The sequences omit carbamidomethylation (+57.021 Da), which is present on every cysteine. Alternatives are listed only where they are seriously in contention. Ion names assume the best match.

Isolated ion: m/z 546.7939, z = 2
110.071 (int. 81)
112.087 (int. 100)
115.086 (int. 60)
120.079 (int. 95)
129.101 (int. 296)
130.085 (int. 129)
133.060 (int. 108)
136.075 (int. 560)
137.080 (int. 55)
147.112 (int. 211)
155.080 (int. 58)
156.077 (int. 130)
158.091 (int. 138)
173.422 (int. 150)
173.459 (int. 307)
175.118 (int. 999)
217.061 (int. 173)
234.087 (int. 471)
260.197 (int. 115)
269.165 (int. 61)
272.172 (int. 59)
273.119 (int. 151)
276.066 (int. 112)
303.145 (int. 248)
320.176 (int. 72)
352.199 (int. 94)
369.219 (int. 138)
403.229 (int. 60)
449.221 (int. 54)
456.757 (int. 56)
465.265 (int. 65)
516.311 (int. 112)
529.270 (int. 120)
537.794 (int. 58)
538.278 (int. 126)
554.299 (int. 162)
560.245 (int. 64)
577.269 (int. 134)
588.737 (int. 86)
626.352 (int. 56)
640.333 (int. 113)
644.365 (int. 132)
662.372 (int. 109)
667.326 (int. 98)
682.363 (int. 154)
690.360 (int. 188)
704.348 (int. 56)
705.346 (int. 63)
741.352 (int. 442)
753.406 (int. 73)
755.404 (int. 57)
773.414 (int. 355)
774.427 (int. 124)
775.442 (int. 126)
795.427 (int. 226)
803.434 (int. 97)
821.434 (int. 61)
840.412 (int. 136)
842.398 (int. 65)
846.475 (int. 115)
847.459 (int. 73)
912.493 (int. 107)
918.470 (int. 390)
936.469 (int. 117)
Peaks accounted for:
y(1)	175.118
imm Y	136.075
b(7)	918.470
y(6)	773.414
b(2)-17	303.145
b(5)	690.360
y(2)-17	273.119
y(1)-17	158.091
b(4)	577.269
y(5)	644.365
p-17^2+	538.278
a(6)	775.442
y(4)	516.311
y(7)-17	912.493
imm R-17	112.087
b(6)	803.434
b(2)	320.176
y(7)^2+	465.265
b(4)-17	560.245
y(3)	403.229
p-18^2+	537.794
y(6)-18	755.404
y(7)-17^2+	456.757
y(5)-18	626.352
imm Y 13C	137.080
b(3)	449.221
Call: YREQLLDR - 99%
PTMs: none; Chemical formula: C47H77N15O15; Calculated monoisotopic mass: 1091.5724 Da; Precursor error: +0.8 ppm; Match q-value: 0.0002; Protein's organism: Mus musculus
Likely also present: RPSTSPDVLQGQPPR/3 at m/z 545.63, with y(2) 272.172, b(5) 529.270, y(5) 554.299, y(6) 682.363, b(7) 741.352

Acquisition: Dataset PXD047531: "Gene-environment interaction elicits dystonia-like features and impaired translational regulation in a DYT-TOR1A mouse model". Taxonomy: Mus musculus. Tissue lysed in RIPA buffer, acetone precipitated, reduced and alkylated, separated by SDS-PAGE, each lane cut into 15 slices and digested in-gel with trypsin; nanoLC-MS/MS on Orbitrap Fusion, 30 min C18 gradient, HCD, data-dependent label-free acquisition. Proteins were digested with trypsin. Precursors were fragmented using HCD; instrument: Orbitrap Fusion.